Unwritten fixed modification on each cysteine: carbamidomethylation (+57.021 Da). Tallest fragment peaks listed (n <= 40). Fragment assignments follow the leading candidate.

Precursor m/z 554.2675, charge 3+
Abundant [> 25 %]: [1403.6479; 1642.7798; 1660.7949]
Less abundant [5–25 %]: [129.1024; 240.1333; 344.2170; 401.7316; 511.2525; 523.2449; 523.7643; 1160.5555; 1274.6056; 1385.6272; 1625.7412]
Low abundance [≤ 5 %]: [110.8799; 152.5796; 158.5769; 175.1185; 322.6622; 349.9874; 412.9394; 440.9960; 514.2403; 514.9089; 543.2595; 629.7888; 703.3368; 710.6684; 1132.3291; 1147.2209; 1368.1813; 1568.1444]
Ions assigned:
| m/z | ion |
|---|---|
| 175.1185 | y1 |
| 344.2170 | y6^2+ |
| 401.7316 | y7^2+ |
| 523.7643 | y9^2+ |
| 1160.5555 | y10 |
| 1274.6056 | y11 |
| 1403.6479 | y12 |
| 511.2525 | y13^3+ |
| 1385.6272 | y12-18 |
| 240.1333 | b2-18 |
| 1660.7949 | parent |
Sequence: EKENNEDDATRLAR (confidence 99%)
Modified residues: none | Calculated mass: 1659.7812 Da | Precursor mass error: -0.3 ppm | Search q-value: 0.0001 | Protein match: Tail-specific protease (prc, P23865) | Protein positions: 613-626 | Organism: Escherichia coli | Stretches of unproven order: E6-D7, A9-A13

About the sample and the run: The material is from Escherichia coli. Recorded for this sample: strain: chi1488 (minicell-producing); material: minicells (cell poles); extract: anti-GFP pull-down of MS2-GFP-bound RNA, on-bead tryptic digest. Digestion enzyme: trypsin. The mass spectrometer used for acquisition was Q Exactive Plus. Fragment peaks have been charge-reduced to 1+ wherever their charge could be determined.